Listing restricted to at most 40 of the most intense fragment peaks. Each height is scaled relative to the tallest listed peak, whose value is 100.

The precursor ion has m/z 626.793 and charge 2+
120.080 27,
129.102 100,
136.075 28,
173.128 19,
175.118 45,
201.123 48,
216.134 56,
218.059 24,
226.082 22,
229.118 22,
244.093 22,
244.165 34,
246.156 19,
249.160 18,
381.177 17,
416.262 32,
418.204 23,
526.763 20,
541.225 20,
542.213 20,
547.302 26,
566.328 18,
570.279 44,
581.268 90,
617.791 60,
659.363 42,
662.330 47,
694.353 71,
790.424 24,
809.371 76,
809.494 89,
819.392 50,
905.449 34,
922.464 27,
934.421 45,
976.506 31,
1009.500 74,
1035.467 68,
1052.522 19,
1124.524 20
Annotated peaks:
  175.118 y1 +R
  418.204 y3 +NE
  581.268 y4 +Y
  694.353 y5 +I
  809.371 y6 +D
  922.464 y7 +L
  1009.500 y8 +S
  1124.524 y9 +D
  244.093 b2 +QD
  226.082 b2-H2O
  541.225 b5-H2O
  542.213 b5-NH3
  617.791 precursor-H2O++
  173.128 int SL-CO
  201.123 int SL
  229.118 int LD
  136.075 imm. Y
Leading candidate: QDSLDIYNER - confident
Modifications: none | Formula: C52H81N15O21 | Matched intensity: 44% | Bonds covered: 8 of 9 | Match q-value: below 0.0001 | Species: Homo sapiens

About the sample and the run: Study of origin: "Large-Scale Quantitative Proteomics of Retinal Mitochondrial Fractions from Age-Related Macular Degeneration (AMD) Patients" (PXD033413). Organism of origin: Homo sapiens. Recorded for this sample: material: retinal pigment epithelium, organelle-enriched fraction; clinical group: no AMD (Minnesota Grading System stage 1). Digestion enzyme: trypsin. Tandem mass spectra were obtained on Orbitrap Fusion Lumos.